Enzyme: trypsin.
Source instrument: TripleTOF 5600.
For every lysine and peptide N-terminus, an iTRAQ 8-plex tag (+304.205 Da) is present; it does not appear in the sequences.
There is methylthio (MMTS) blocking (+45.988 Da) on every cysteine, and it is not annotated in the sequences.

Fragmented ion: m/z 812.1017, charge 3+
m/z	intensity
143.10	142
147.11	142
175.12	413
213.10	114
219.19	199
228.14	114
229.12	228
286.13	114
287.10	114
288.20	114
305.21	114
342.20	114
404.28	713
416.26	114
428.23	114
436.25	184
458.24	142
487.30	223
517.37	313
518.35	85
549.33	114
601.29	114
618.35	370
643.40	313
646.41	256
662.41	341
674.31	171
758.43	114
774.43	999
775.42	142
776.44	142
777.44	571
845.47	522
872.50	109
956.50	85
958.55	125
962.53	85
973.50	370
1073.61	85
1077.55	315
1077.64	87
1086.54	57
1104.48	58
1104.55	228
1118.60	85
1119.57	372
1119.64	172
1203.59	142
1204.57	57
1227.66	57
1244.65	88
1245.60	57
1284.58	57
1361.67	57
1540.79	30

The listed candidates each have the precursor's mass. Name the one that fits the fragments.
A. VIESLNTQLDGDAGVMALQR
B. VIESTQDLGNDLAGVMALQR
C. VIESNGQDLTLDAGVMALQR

B; VIESTQDLGNDLAGVMALQR.

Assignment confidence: very strong
Interpreted peaks: 774.43 = y7; 404.28 = b1; 845.47 = y8; 175.12 = y1; 1077.55 = b7; 517.37 = b2; 646.41 = b3; 487.30 = y4; 958.55 = y9; 228.14 = internal-AGV; 287.10 = internal-GND; 416.26 = y3; 1244.65 = y12; 962.53 = b6